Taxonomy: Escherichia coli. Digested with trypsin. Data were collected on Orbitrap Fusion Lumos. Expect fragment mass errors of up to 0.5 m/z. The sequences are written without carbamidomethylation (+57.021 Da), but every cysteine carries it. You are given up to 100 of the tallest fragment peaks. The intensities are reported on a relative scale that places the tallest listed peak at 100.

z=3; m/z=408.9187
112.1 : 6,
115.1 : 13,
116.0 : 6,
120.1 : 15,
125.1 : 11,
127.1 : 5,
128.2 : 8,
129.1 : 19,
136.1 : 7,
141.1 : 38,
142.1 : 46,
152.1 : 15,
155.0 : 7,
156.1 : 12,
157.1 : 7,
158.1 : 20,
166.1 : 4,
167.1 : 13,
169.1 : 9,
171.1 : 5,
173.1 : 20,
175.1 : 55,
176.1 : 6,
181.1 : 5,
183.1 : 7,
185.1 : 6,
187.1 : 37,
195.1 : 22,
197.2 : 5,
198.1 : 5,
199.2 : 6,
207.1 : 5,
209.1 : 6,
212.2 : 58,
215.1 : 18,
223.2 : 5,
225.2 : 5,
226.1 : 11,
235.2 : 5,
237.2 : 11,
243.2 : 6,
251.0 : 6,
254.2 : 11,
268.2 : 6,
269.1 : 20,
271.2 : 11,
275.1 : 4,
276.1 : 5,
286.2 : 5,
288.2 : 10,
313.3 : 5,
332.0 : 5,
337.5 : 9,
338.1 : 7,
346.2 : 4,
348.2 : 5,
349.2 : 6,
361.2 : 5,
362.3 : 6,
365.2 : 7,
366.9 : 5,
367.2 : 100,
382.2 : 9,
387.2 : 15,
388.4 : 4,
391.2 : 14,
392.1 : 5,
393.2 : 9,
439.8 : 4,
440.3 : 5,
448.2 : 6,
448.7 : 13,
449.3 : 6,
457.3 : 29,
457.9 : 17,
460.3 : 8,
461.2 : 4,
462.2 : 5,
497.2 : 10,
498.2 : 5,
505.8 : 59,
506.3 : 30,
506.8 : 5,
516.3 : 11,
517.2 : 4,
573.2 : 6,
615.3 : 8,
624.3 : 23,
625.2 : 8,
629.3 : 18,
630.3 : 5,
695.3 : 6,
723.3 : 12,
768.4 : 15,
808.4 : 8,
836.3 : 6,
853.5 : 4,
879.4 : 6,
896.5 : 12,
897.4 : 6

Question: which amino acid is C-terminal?
Arginine (R)

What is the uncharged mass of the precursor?
1223.734 Da, found by subtracting 1.00728 from the m/z and multiplying the difference by 3.

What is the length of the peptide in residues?
10 residues in total.

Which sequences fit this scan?
LTPQRLEVLR
Reliability: near certain, 99%

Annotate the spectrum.
158.1 (y_1-17), 175.1 (y_1), 187.1 (a_2), 215.1 (b_2), 271.2 (y_2-17), 288.2 (y_2), 387.2 (y_3), 388.4 (y_3+i), 393.2 (y_6^2), 440.3 (b_4), 457.3 (y_7^2), 505.8 (y_8^2), 516.3 (y_4), 517.2 (y_4+i), 629.3 (y_5), 630.3 (y_5+i)

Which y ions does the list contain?
y1, y2, y3, y4, y5, y6, y7 and y8.

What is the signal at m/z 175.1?
Ion y_1 is the peak at m/z 175.1: the last residue (R), charge 1+.

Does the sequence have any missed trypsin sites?
Yes; the enzyme missed 1, after R5.

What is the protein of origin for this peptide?
Zinc uptake regulation protein (zur, P0AC51), residues 24 to 33.